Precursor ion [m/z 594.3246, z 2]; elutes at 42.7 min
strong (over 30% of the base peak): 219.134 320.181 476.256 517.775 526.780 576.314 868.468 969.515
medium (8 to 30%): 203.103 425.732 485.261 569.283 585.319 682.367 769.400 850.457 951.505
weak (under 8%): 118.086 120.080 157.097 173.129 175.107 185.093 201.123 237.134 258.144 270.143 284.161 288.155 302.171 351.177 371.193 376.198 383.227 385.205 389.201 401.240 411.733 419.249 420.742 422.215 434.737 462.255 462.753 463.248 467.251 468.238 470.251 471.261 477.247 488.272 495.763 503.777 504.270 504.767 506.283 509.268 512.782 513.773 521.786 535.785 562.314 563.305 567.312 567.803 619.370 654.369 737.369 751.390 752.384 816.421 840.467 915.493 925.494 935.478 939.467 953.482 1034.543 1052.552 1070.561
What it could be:
1. VHNAFLSVTTV [high, 99%]
Calculated monoisotopic mass: 1186.6346 Da
Mass error: +0.0 ppm
Intensity explained: 70%
Bond coverage: 9 of 10
Matched peaks: 118.086 y1 | 219.134 y2 | 320.181 y3 | 419.249 y4 | 506.283 y5 | 619.370 y6 | 237.134 b2 | 351.177 b3 | 422.215 b4 | 569.283 b5 | 682.367 b6 | 769.400 b7 | 385.205 b7++ | 868.468 b8 | 434.737 b8++ | 969.515 b9 | 485.261 b9++ | 1070.561 b10 | 535.785 b10++ | 201.123 y2-H2O | 302.171 y3-H2O | 401.240 y4-H2O | 488.272 y5-H2O | 751.390 b7-H2O | 376.198 b7-H2O++ | 850.457 b8-H2O | 425.732 b8-H2O++ | 476.256 b9-H2O++ | 1052.552 b10-H2O | 526.780 b10-H2O++ | 654.369 a6 | 840.467 a8 | 585.319 prec-H2O++ | 175.107 internal TT-CO | 185.093 internal TT-H2O | 203.103 internal TT | 270.143 internal SVT-H2O | 288.155 internal SVT | 389.201 internal SVTT | 120.080 imm F

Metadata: Experimental condition: run type: standard. Fragmented by HCD. Source: synthetic peptides.